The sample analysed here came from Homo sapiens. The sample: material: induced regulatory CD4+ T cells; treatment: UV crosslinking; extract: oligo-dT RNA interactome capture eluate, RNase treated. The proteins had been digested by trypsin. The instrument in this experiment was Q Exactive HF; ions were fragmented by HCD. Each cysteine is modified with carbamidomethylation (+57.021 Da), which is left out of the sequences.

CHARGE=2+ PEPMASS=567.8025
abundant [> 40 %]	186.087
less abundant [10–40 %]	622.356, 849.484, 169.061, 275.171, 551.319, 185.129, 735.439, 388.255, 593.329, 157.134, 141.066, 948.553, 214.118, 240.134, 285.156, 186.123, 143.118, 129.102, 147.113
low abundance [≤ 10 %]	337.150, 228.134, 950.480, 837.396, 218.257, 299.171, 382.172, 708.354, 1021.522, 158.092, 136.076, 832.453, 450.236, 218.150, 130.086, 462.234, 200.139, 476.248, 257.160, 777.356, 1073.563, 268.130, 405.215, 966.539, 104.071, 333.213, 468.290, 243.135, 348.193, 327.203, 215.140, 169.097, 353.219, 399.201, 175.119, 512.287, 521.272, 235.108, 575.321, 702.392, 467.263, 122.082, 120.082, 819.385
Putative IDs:
- IAIEDPYSVK (90%)
Monoisotopic mass: 1133.5968 Da
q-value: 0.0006
From protein: Terminal uridylyltransferase 7 (TUT7, Q5VYS8)
Position in protein: 593-602
Neutral mass: 1133.590 Da
Assignments:
  129.102 y_1-H2O
  130.086 y_1-NH3
  136.076 imm Y
  147.113 y_1
  157.134 a_2
  185.129 b_2
  333.213 y_3
  575.321 y_5-H2O
  593.329 y_5
  708.354 y_6
  819.385 y_7-H2O
  837.396 y_7
  950.480 y_8
  1021.522 y_9